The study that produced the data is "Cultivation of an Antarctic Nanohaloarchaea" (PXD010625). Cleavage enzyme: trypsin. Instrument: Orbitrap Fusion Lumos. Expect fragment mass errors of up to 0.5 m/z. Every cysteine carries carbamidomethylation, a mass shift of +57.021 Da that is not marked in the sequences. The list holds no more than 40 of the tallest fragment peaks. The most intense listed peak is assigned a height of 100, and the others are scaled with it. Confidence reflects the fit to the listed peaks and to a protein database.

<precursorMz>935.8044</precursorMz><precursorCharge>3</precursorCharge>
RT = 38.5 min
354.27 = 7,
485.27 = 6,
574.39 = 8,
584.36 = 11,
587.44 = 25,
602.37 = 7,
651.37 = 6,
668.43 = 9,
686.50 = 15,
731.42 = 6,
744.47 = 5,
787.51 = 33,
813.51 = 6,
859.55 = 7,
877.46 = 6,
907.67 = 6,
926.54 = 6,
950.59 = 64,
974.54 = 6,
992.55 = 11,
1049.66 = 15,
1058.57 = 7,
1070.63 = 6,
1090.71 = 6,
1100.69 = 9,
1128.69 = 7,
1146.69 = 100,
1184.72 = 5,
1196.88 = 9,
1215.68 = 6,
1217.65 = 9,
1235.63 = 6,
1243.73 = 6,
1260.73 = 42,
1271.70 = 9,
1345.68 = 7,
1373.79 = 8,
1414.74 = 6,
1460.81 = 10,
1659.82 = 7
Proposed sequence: GSGIGMVFQDPQQSLNPVYTVGNQIR (confident)
Molecular formula: C122H193N35O39S
Theoretical neutral mass: 2804.3916 Da
Precursor mass error: -0.1 ppm
Matched intensity: 80%
Precursor neutral mass: 2804.391 Da
Order taken from the database: G1-V7, F8-Q9, P11-Q13, G22-R26
Ions assigned: 354.27 b5-H2O | 485.27 b6-H2O | 584.36 b7-H2O | 587.44 y5 | 602.37 b7 | 668.43 y6-H2O | 686.50 y6 | 787.51 y7 | 877.46 b9 | 907.67 y16^2+ | 950.59 y8 | 974.54 b10-H2O | 992.55 b10 | 1049.66 y9 | 1128.69 y10-H2O | 1146.69 y10 | 1217.65 b12 or y21^2+ | 1243.73 y11-NH3 | 1260.73 y11 | 1345.68 b13 | 1373.79 y12 | 1414.74 b14-H2O | 1460.81 y13 | 1659.82 b16